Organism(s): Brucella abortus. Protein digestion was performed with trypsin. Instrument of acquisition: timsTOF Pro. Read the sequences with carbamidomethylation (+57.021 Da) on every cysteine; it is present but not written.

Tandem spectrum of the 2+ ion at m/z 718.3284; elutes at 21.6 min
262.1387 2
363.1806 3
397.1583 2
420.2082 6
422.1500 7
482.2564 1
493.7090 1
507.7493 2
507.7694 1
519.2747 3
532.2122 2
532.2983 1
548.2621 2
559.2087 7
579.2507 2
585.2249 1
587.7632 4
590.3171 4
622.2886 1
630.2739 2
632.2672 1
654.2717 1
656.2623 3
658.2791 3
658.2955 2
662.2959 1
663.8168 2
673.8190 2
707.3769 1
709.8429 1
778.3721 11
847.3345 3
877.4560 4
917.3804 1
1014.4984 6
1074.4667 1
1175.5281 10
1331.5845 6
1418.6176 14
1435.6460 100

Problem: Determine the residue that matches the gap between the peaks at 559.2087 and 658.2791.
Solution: Observed 99.0704, residue mass 99.0684, matched to valine (V).

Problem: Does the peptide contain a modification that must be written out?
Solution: No, nothing to report.

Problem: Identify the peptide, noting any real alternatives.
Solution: NFCHVGMAVGTDK
Match probability: 0.99

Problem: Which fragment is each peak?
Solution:
m/z 262.14: y2
m/z 363.18: y3
m/z 420.21: y4
m/z 422.15: b3
m/z 507.75: y10++
m/z 519.27: y5
m/z 559.21: b4
m/z 579.25: b11-NH3++
m/z 587.76: b11++
m/z 590.32: y6
m/z 658.28: b5
m/z 778.37: y8
m/z 877.46: y9
m/z 917.38: b8
m/z 1014.50: y10
m/z 1435.65: parent

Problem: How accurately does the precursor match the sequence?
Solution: With a calculated m/z of 718.3265, the error comes to +2.7 ppm.

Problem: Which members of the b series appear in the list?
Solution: b3, b4, b5, b8 and b11.